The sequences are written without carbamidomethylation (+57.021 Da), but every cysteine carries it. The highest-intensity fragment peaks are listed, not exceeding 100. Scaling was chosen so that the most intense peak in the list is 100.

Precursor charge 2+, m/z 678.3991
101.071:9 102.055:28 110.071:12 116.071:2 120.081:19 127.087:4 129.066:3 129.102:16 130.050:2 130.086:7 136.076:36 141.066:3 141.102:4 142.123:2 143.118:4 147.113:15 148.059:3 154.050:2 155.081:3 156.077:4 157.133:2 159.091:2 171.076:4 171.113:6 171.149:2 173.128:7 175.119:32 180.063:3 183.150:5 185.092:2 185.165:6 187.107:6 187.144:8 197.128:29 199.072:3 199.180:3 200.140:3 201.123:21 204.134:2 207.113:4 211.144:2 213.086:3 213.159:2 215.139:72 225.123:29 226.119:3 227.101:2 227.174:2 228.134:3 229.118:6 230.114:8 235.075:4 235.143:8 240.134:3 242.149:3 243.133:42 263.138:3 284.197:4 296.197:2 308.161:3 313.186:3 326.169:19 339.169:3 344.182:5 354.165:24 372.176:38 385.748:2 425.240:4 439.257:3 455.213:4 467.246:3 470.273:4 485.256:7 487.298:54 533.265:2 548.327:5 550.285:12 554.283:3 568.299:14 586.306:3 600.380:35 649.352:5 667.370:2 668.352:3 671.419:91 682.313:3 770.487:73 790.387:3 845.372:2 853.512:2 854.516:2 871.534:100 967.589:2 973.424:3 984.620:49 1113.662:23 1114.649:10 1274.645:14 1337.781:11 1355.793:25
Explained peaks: a1 at 102.055, int. VA-CO at 143.118, int. VA at 171.113, int. TV-CO at 173.128, y1 at 175.119, int. LP-CO at 183.150, int. PS at 185.092, int. TV at 201.123, int. LP at 211.144, a2 at 215.139, b2-H2O at 225.123, b2 at 243.133, int. VAL at 284.197, int. PSK at 313.186, a3 at 344.182, b3-H2O at 354.165, b3 at 372.176, y7^2+ at 385.748, b4-H2O at 467.246, y4-NH3 at 470.273, b4 at 485.256, y4 at 487.298, y10-H2O^2+ at 548.327, b5-H2O at 568.299, b5 at 586.306, y5 at 600.380, b6-H2O at 667.370, y6 at 671.419, y7 at 770.487, y8 at 871.534, y9-NH3 at 967.589, y9 at 984.620, y10 at 1113.662, precursor at 1355.793
Call: ELELTVALPSKR
Conf.: firm, 99%
Elemental formula: C60H106N16O19; Theoretical neutral mass: 1354.7820 Da; Bond coverage: 8 of 11; From protein: Vitellogenin 2 (vtg2, Q1MTC4); Position in protein: 1299-1310; Organism: Danio rerio; Neutral mass: 1354.784 Da

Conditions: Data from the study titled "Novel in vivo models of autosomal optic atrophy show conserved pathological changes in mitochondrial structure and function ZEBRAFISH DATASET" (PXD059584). Biological source: Danio rerio. The sample: material: larval heads. Proteins were subjected to digestion with trypsin. Spectra from Q Exactive. Note that fragments of known charge are reported as if singly charged.